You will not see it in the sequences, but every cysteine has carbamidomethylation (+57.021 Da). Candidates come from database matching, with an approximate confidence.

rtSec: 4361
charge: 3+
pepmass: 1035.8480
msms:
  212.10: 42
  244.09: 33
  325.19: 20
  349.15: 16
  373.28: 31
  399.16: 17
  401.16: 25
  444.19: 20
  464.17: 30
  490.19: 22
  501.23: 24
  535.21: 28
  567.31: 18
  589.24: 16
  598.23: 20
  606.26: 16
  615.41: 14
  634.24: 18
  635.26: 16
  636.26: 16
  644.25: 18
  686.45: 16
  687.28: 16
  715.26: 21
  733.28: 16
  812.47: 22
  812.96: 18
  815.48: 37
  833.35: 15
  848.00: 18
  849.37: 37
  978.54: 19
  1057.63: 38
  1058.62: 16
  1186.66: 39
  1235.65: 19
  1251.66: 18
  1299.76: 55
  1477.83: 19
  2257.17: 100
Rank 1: YGQDATNVGDEGGFAPNILENKEALELLK
ID confidence: possible
Alternative assignments: YGQDATNVGDEGGFAPNILENKEALELIK (possible)
Fragment assignments, taking the likeliest candidate: 373.28 (y3), 615.41 (y5), 686.45 (y6), 815.48 (y7), 1057.63 (y9), 1186.66 (y10), 1299.76 (y11), 812.47 (y14^2+), 848.00 (y15^2+), 978.54 (y18^2+), 2257.17 (y21), 1235.65 (y23^2+), 349.15 (b3), 464.17 (b4), 535.21 (b5), 636.26 (b6), 849.37 (b8), 733.28 (b7-NH3), 212.10 (int. PN), 244.09 (int. QD), 325.19 (int. PNI), 501.23 (int. ENKE), 567.31 (int. PNILE)

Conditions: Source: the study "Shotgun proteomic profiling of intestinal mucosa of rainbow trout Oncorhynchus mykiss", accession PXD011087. Organism: Oncorhynchus mykiss. Sample conditions: material: posterior intestinal mucosa; treatment: Yersinia ruckeri biotype 2 (A7959-11) bath exposure; time: 3 days post exposure; extract: FASP tryptic digest. For digestion, trypsin was used. The instrument was TripleTOF 5600.